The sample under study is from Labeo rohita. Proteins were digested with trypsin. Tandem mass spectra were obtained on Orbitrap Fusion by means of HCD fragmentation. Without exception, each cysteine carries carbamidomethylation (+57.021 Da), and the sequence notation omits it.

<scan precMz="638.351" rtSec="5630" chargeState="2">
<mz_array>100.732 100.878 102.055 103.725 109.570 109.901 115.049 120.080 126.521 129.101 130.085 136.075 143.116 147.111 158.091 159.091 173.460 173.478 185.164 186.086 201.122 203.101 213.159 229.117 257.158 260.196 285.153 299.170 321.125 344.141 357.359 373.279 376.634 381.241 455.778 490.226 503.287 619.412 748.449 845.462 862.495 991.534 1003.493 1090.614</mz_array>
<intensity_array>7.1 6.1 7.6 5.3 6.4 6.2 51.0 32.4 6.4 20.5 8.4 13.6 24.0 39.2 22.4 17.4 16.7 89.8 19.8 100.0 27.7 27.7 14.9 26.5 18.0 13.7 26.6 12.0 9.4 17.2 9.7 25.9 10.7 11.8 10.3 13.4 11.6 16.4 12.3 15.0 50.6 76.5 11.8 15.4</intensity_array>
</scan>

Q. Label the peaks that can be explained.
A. 147.111 (y1+ +K), 260.196 (y2+ +L), 373.279 (y3+ +L), 619.412 (y5+ +FV), 748.449 (y6+ +E), 862.495 (y7+ +N), 991.534 (y8+ +E), 1090.614 (y9+ +V), 115.049 (b1+ +(+43.01)-A), 186.086 (b2+ +A), 285.153 (b3+ +V), 129.101 (y1-H2O+), 130.085 (y1-NH3+), 845.462 (y7-NH3+), 158.091 (a2+), 257.158 (a3+), 185.164 (int(VL-CO)), 201.122 (int(VE-CO)), 213.159 (int(VL)), 229.117 (int(VE)), 490.226 (int(NEFV)), 102.055 (immonium E), 120.080 (immonium F)

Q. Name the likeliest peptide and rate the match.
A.
- (+43.01)-AAVENEFVLLK - good, 85%

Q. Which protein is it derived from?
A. Intermediate filament protein ON3 (H4Q32_015946, A0ABQ8LH71), residues 264 to 274 (other genes whose proteins hold it: 1).

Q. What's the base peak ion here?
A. Identity of m/z 186.086: b2+ - the first 2 residues (AA), charge 1+.